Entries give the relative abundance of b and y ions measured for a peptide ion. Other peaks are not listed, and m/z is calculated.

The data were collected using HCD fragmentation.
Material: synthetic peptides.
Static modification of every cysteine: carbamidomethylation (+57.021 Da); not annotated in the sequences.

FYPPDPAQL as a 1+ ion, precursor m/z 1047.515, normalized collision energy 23
916.420: 5 <b8>, 900.446: 1 <y8>, 788.361: 2 <b7>, 737.383: 100 <y7>, 640.330: 2 <y6>, 620.271: 1 <b5>,
428.250: 13 <y4>, 408.192: 1 <b3>, 311.139: 1 <b2>, 260.160: 1 <y2>

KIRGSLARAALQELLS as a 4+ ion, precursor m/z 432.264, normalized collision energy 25
754.457: 44 <b14²⁺>, 697.915: 100 <b13²⁺>, 633.394: 16 <b12²⁺>, 569.364: 5 <b11²⁺>, 512.822: 1 <b10²⁺>, 503.307: 5 <b14³⁺>,
465.612: 60 <b13³⁺>, 422.598: 17 <b12³⁺>, 379.912: 1 <b11³⁺>, 219.134: 6 <y2>, 106.050: 23 <y1>

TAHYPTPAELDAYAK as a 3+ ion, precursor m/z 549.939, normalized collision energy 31
1267.595: 1 <b12>, 1175.594: 1 <y11>, 1078.542: 1 <y10>, 977.494: 42 <y9>, 968.447: 18 <b9>, 880.441: 59 <y8>,
839.405: 17 <b8>, 809.404: 88 <y7>, 738.362: 1 <y13²⁺>, 680.361: 75 <y6>, 671.315: 70 <b6>, 598.783: 1 <b11²⁺>,
570.267: 14 <b5>, 567.277: 85 <y5>, 541.269: 1 <b10²⁺>, 539.774: 1 <y10²⁺>, 489.251: 97 <y9²⁺>, 484.727: 12 <b9²⁺>,
473.214: 100 <b4>, 452.250: 50 <y4>, 420.206: 13 <b8²⁺>, 384.687: 26 <b7²⁺>, 381.213: 30 <y3>, 340.684: 5 <y6²⁺>,
336.161: 11 <b6²⁺>, 310.151: 76 <b3>, 285.637: 8 <b5²⁺>, 237.111: 1 <b4²⁺>, 218.150: 34 <y2>, 173.092: 4 <b2>,
147.113: 17 <y1>

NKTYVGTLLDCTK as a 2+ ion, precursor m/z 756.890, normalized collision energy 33
1270.635: 64 <y11>, 1169.587: 57 <y10>, 1105.589: 2 <b10>, 1006.524: 52 <y9>, 907.455: 100 <y8>, 877.478: 2 <b8>,
850.434: 12 <y7>, 764.394: 2 <b7>, 749.386: 19 <y6>, 699.869: 7 <y12²⁺>, 663.346: 2 <b6>, 636.302: 27 <y5>,
606.325: 13 <b5>, 523.218: 36 <y4>, 507.256: 11 <b4>, 408.191: 39 <y3>, 344.193: 28 <b3>, 248.160: 8 <y2>,
243.145: 64 <b2>, 147.113: 12 <y1>

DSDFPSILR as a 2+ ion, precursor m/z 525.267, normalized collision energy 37
934.499: 1 <y8>, 847.467: 10 <y7>, 732.440: 22 <y6>, 585.372: 100 <y5>, 488.319: 15 <y4>, 465.162: 1 <b4>,
401.287: 3 <y3>, 366.724: 1 <y6²⁺>, 318.093: 19 <b3>, 293.190: 11 <y5²⁺>, 288.203: 4 <y2>, 203.066: 11 <b2>,
175.119: 13 <y1>